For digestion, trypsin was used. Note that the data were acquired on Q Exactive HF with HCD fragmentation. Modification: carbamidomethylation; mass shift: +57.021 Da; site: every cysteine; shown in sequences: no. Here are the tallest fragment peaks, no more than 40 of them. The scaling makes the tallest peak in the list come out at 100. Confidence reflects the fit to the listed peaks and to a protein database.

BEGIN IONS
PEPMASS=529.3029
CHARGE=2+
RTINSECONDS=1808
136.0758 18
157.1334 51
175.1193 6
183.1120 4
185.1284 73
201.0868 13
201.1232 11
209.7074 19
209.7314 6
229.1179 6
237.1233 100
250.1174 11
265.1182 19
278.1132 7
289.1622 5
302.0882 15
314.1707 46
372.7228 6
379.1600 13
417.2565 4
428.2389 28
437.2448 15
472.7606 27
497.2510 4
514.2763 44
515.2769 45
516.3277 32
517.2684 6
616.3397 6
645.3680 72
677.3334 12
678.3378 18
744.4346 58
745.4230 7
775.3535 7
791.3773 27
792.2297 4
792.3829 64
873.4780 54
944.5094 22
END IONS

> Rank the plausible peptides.
LAEVEVNRK 99%

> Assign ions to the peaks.
a2 157.1334 | b2 185.1284 | internal-AE 201.0868 | internal-EV-CO 201.1232 | internal-EV 229.1179 | b3 314.1707 | y6++ 372.7228 | y3 417.2565 | y7-H2O++ 428.2389 | y7++ 437.2448 | y8++ 472.7606 | y4 516.3277 | y5 645.3680 | y6 744.4346 | y7 873.4780 | y8 944.5094
Likely interfering peptide: TYNYPQNR, 2+, precursor 528.25. Ions: y1 175.1193 | b2 265.1182 | y2 289.1622 | b3 379.1600 | y4 514.2763 | y5 677.3334 | y6 791.3773